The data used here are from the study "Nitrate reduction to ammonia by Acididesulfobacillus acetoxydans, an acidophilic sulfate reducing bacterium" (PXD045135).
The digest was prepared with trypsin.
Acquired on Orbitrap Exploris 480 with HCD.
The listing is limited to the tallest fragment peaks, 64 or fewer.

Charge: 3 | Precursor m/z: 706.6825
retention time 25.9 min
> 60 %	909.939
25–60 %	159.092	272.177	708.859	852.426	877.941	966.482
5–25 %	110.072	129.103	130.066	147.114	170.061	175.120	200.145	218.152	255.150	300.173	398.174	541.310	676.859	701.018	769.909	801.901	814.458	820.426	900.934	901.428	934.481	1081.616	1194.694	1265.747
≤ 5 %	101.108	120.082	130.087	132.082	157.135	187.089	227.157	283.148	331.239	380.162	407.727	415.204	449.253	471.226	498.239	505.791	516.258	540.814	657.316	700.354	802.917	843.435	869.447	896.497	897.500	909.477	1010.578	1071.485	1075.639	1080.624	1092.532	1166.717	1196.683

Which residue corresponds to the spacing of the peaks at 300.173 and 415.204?
Gap 115.031: aspartate (D), residue mass 115.027.

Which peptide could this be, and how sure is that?
WIDTWPARPTEEWM[Oxidation]KR
Est. probability: 99%

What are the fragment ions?
175.12: y1+ +R
498.24: y7++
1092.53: y8+ +P
708.86: y11++ +PAR
801.90: y12++ +W
852.43: y13++ +T
909.94: y14++ +D
966.48: y15++ +I
300.17: b2+ +WI
415.20: b3+ +D
676.86: y11-CH4SO++
700.35: y11-NH3++
820.43: y13-CH4SO++
877.94: y14-CH4SO++
900.93: y14-H2O++
901.43: y14-NH3++
934.48: y15-CH4SO++
272.18: a2+
101.11: imm(K)
159.09: imm(W)